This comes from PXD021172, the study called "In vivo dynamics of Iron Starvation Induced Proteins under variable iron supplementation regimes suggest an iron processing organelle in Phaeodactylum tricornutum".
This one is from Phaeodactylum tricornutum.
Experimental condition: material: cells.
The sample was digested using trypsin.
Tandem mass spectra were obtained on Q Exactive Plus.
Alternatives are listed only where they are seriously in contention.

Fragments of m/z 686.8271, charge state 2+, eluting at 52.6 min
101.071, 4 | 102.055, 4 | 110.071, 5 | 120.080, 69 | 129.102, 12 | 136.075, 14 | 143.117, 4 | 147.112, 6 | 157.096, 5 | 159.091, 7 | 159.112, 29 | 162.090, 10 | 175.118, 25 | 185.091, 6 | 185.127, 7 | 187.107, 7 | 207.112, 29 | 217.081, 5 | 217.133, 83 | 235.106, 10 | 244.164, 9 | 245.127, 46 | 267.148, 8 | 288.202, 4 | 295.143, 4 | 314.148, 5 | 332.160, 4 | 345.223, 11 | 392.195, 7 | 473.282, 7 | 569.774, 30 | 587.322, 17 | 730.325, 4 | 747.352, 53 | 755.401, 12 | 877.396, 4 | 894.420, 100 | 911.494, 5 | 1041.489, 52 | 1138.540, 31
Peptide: FSPFFC[+57.0215]NQGIR
Chance of being right: 99%
Other contenders: none in contention
Mods: carbamidomethylation on C6; Elemental formula: C63H89N17O16S; Precursor mass error: +0.2 ppm; Share of listed intensity explained: 82%; Bonds covered: 9 of 10; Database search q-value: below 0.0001; Residues whose order the peaks leave open: F1-S2
Matched peaks: 894.420: y7, 217.133: internal-PF-CO, 120.080: imm. F, 747.352: y6, 1041.489: y8, 245.127: internal-PF, 1138.540: y9, 569.774: y9++, 207.112: a2, 175.118: y1, 587.322: y5, 345.223: y3, 235.106: b2, 267.148: internal-FF-CO, 392.195: internal-PFF, 473.282: y4, 185.091: internal-SP, 157.096: internal-SP-CO, 314.148: b3-H2O, 877.396: y7-NH3, 288.202: y2, 101.071: imm. Q, 332.160: b3, 730.325: y6-NH3, 295.143: internal-FF